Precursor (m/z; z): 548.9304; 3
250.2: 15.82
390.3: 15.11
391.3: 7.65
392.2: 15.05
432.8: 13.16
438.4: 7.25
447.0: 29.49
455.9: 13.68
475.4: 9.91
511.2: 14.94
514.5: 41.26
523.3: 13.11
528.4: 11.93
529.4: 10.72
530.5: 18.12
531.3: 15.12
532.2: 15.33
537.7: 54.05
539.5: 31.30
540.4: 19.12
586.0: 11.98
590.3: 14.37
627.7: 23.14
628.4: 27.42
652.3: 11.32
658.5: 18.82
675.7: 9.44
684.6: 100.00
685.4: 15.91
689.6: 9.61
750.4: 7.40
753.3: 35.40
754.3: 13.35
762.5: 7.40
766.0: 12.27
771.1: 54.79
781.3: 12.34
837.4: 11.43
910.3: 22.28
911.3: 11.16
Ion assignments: y4 (475.4); y5 +D (590.3); y6 +Y (753.3); y10^2 (627.7); y11^2 +L (684.6); y12^2 +Y (766.0); b6^2 (390.3); b7^2 +L (447.0); b9^2 +YD (586.0); b6-17 (762.5); a2 (250.2); y12^3 or b4-17 (511.2); b8^2 or b4 (528.4); y6 isotope (754.3)
Sequence: NYLHHNLYDQAEK, probability 99%
PTMs: none; Molecular formula: C73H105N21O23; Monoisotopic mass: 1643.7692 Da; Precursor mass error: +0.1 ppm; Matched intensity: 39%; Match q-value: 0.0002; From protein: Uncharacterized protein (CHLRE_06g275650v5, A8HVA6); Residues: 213-225

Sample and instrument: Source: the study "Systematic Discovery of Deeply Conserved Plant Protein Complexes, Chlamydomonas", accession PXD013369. Sample: Chlamydomonas reinhardtii. Sample details: run type: fraction series; material: whole cells; fraction: 50. Proteins were digested with trypsin. MS2 fragmentation method: CID. Low-resolution MS/MS; allow 0.5 m/z on fragment masses.